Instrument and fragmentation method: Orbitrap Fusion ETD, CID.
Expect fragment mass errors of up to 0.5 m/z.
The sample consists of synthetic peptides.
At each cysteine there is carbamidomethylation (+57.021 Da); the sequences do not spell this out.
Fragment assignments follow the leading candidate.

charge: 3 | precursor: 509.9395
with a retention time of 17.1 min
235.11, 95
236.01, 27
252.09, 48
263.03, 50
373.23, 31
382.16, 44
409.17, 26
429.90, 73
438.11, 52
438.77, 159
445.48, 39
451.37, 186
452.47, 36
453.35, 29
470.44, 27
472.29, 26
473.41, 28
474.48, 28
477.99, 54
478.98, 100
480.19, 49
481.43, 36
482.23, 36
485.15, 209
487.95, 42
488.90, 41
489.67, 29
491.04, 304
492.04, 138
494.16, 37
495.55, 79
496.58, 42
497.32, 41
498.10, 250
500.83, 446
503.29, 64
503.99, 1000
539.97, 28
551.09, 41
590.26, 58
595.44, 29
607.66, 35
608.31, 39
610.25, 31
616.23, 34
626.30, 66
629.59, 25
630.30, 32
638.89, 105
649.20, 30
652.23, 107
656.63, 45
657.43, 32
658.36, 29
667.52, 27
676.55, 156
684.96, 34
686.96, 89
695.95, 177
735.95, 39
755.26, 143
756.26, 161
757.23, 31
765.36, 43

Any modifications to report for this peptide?
Modifications to report: none.

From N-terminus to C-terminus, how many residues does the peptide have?
Its length is 14 residues.

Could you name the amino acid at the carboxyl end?
Glycine, G.

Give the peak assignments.
mz,ion
498.10,y5
626.30,y6 +K
438.77,y8++ +IH
638.89,y12++
695.95,y13++ +N
252.09,b2 +HN
652.23,b6
765.36,b7 +I
676.55,b12++
485.15,b13+++ +T
686.96,y13-H2O++
235.11,b2-NH3
451.37,b12+++ or b8++
503.99,precursor-H2O+++

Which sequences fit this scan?
HNSALEIHKAIHTG
Reliability: 0.99

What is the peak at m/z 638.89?
That's y12++ at m/z 638.89, in other words the last 12 residues (SALEIHKAIHTG), charge 2+.